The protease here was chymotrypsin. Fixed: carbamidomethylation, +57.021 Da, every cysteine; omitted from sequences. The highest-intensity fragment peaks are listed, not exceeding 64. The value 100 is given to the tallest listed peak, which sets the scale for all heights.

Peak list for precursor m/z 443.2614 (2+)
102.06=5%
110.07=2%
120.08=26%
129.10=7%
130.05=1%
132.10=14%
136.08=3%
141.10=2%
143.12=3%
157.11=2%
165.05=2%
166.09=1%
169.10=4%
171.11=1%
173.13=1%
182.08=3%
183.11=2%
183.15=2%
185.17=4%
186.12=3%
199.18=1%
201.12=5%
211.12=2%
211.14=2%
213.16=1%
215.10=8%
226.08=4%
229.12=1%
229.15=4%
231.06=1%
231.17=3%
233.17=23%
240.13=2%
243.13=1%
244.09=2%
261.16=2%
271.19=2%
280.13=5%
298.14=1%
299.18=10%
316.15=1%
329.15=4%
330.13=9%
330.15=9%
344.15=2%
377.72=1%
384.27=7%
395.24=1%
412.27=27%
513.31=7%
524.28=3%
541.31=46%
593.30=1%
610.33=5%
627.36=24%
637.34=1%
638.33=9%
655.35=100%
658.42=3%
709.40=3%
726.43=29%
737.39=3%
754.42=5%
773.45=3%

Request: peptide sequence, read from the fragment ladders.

At charge 2+, a precursor m/z of 443.2614 gives a neutral mass of 884.508 Da.

b ladder, starting at 1.007 for a proton, read from the N-terminus:
b? 299.18: +298.17 = a gap (residues unknown)
b? 412.27: +113.09 = L/I
b? 541.31: +129.04 = E
b? 655.35: +114.04 = N
b? 754.42: +99.07 = V
From the last b ion to the whole peptide (MH+, less water): 113.08 = L/I

Result: <298.17>LENVL, incomplete where a mass is shown. Read L as L or I.

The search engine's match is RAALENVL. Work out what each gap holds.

Gap 298.17 -> RAA (298.175)
Whole peptide: calculated 884.508 Da, measured 884.508.

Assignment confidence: 0.99
Labelled peaks: 655.35 -> b6, 541.31 -> b5, 726.43 -> a7, 412.27 -> b4, 627.36 -> a6, 132.10 -> y1, 299.18 -> b3, 638.33 -> b6-NH3, 384.27 -> a4, 513.31 -> a5, 102.06 -> imm E, 754.42 -> b7, 226.08 -> int(EN-H2O), 524.28 -> b5-NH3, 231.17 -> y2, 737.39 -> b7-NH3, 244.09 -> int(EN), 271.19 -> a3, 211.12 -> b2-NH3, 243.13 -> int(LE), 637.34 -> b6-H2O, 395.24 -> b4-NH3, 377.72 -> b7 2+, 213.16 -> y2-H2O